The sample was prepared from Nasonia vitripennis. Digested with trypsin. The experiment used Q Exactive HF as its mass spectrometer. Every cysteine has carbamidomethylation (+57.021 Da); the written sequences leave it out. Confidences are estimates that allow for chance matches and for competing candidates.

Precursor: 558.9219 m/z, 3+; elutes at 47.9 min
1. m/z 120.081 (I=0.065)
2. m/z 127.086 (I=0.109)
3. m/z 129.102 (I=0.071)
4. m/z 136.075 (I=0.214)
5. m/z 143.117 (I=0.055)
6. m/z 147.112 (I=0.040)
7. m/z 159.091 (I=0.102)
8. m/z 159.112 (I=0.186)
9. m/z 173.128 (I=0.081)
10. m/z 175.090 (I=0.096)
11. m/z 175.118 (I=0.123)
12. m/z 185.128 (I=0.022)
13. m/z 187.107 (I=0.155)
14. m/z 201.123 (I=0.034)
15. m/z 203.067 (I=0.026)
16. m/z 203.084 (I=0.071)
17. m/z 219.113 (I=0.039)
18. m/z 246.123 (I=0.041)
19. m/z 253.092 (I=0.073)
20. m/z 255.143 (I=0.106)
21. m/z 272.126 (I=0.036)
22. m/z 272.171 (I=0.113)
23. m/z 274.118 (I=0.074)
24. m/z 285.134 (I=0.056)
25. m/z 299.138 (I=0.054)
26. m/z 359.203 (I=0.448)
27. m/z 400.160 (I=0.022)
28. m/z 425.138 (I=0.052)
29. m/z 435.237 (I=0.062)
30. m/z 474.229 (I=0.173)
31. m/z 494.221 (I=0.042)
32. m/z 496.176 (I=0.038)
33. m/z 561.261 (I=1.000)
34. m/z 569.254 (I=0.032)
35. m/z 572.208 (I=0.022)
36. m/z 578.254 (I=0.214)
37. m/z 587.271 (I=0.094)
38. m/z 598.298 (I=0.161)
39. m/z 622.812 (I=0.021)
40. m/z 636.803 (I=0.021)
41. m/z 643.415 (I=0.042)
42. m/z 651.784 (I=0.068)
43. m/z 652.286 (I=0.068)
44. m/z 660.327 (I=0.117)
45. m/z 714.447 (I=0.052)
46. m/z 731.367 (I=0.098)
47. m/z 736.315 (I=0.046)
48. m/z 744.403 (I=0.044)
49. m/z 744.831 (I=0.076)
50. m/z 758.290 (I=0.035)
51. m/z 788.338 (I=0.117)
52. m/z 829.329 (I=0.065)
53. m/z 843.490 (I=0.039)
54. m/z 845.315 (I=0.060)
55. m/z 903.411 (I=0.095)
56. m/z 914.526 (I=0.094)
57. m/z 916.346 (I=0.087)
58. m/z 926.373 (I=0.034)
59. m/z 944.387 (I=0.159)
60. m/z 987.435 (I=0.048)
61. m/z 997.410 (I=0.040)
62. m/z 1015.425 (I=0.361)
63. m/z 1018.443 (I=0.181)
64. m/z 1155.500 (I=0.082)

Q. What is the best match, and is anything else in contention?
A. VSWFHDGDAVSDSPR
Conf.: confident

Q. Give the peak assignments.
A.
175.118	y1 +R
272.171	y2 +P
359.203	y3 +S
474.229	y4 +D
561.261	y5 +S
660.327	y6 +V
731.367	y7 +A
903.411	y9 +GD
1018.443	y10 +D
1155.500	y11 +H
578.254	y11 2+
651.784	y12 2+ +F
744.831	y13 2+ +W
788.338	y14 2+ +S
187.107	b2 +VS
944.387	b8
1015.425	b9 +A
255.143	y2-NH3
272.126	y5-H2O 2+
569.254	y11-H2O 2+
736.315	y13-NH3 2+
926.373	b8-H2O
997.410	b9-H2O
159.112	a2
987.435	a9
203.067	internal SD
246.123	internal SW-CO
253.092	internal HD
274.118	internal SW
285.134	internal FH
400.160	internal FHD
425.138	internal HDGD
120.081	imm. F
159.091	imm. W
652.286	y12 2+ isotope

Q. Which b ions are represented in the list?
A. b2, b8 and b9.

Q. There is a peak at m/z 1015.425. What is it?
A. For m/z 1015.425, the assignment is b9: the first 9 residues (VSWFHDGDA), charge 1+.

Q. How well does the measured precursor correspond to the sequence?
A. The calculated value is m/z 558.9217, and the resulting error is +0.3 ppm.

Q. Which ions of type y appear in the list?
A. y1, y2, y3, y4, y5, y6, y7, y9, y10, y11, y12, y13 and y14.